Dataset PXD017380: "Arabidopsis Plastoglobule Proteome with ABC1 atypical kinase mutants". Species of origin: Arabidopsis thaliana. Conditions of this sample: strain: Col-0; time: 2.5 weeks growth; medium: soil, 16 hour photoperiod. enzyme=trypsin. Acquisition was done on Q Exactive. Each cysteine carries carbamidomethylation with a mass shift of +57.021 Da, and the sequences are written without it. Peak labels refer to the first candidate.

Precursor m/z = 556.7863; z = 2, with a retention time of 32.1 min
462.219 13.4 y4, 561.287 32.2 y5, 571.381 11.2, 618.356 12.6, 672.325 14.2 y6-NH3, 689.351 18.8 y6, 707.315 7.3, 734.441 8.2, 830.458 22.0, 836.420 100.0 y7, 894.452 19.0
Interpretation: YIFQVEEGK - 99%
Molecular formula: C52H77N11O16
Intensity explained: 69%
Bonds covered: 4 of 8
Measured neutral mass: 1111.558 Da
Order not shown by the fragments: Y1-I2, E6-K9